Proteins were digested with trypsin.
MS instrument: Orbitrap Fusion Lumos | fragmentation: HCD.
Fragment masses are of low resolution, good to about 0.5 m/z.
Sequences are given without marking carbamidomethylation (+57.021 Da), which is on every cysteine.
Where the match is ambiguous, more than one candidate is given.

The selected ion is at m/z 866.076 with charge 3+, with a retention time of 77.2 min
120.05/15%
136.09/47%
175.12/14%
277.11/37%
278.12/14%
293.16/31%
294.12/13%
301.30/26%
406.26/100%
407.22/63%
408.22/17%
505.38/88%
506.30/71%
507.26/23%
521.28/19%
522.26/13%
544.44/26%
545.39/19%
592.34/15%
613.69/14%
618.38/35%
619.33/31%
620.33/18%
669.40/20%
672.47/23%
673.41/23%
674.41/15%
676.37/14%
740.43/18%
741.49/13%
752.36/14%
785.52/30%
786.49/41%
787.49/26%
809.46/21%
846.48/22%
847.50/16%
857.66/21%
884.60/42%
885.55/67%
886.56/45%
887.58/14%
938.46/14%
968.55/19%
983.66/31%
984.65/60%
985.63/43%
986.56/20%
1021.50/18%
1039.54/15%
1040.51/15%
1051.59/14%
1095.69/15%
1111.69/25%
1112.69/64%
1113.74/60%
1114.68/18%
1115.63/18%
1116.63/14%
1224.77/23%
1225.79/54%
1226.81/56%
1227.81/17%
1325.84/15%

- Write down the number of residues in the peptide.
  Residue count: 23.

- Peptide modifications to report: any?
  Yes. On the peptide: oxidation on M20.

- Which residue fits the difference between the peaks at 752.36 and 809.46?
  The interval measures 57.10 and matches glycine (G), residue mass 57.02.

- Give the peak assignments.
  y1 175.12
y5 669.40
y6 740.43
y8 968.55
y9 1115.63
b5 521.28
b6 592.34
b7 752.36
b8 809.46
b9 938.46
b10 1039.54
b20²⁺ 1111.69
b10-H2O 1021.50
imm. F 120.05
y9 isotope 1116.63

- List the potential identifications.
  NHGIVACGETIEEAFDLAFM(+15.99)TVR
P(correct): 99%

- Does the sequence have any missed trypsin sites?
  Missed sites: 0.

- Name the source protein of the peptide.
  Class II aldolase/adducin N-terminal domain-containing protein (A0A913WXE9), residues 274 to 296.

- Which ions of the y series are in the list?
  y1, y5, y6, y8 and y9.